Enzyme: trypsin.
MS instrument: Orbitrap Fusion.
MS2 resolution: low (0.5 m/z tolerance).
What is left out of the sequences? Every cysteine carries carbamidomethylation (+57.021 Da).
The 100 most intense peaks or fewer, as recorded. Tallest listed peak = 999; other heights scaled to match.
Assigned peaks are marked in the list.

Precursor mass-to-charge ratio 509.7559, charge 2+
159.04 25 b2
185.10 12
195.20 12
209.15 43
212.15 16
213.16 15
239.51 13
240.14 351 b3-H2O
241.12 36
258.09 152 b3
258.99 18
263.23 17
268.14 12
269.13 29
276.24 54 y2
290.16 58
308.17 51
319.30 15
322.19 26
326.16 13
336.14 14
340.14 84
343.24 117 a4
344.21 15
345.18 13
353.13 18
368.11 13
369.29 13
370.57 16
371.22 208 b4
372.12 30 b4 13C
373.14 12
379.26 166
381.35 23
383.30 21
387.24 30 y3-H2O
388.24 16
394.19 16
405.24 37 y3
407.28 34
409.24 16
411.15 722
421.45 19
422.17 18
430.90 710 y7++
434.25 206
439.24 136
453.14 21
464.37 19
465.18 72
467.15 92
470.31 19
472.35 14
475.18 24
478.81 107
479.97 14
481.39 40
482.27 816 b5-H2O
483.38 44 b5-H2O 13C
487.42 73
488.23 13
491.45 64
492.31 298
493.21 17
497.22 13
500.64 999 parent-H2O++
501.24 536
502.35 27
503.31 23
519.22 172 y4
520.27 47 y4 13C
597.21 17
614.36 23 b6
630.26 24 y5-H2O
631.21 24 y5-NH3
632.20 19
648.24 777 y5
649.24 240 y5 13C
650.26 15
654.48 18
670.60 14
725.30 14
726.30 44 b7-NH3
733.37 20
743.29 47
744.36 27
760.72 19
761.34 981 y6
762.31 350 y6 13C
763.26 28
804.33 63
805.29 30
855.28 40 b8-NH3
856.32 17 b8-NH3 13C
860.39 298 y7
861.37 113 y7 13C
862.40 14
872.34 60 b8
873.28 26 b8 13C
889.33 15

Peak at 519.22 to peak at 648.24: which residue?
It works out to 129.02, which fits glutamate (E) (residue mass 129.04).

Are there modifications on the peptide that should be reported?
No, nothing to report.

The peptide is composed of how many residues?
9 amino acid residues.

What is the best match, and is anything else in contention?
GTVIENEEK
Confidence: firm, 99%

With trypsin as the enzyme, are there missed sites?
No missed sites.

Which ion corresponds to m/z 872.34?
For m/z 872.34, the assignment is b8: the first 8 residues (GTVIENEE), charge 1+.

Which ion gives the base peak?
You are looking at parent-H2O++ at m/z 500.64, which corresponds to the whole peptide after loss of water.